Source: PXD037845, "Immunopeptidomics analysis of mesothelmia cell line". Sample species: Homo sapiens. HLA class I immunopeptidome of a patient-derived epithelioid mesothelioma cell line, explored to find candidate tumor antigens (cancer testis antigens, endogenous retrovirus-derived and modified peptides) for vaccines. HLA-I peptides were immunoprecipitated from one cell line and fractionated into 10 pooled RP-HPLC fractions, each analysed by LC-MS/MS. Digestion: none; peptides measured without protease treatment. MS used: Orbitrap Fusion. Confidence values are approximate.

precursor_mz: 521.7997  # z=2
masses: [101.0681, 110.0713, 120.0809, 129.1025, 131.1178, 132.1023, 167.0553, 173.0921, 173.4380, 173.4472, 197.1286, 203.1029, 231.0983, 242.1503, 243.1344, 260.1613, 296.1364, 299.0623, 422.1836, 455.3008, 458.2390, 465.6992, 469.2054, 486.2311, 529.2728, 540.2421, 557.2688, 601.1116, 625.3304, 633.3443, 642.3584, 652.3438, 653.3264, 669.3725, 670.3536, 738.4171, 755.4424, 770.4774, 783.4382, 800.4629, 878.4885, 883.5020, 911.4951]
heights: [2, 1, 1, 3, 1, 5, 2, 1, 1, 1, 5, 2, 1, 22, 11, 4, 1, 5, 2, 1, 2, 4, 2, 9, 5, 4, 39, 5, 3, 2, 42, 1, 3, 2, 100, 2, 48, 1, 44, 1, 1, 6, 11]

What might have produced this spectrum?
1. REAEALLQL (confidence 99%)

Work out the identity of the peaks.
132.1023  y_1 +L
260.1613  y_2 +Q
486.2311  b_4
557.2688  b_5 +A
670.3536  b_6 +L
783.4382  b_7 +L
911.4951  b_8 +Q
242.1503  y_2-H2O
243.1344  y_2-NH3
469.2054  b_4-NH3
540.2421  b_5-NH3
652.3438  b_6-H2O
653.3264  b_6-NH3
458.2390  a_4
529.2728  a_5
642.3584  a_6
755.4424  a_7
883.5020  a_8

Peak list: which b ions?
b4, b5, b6, b7 and b8.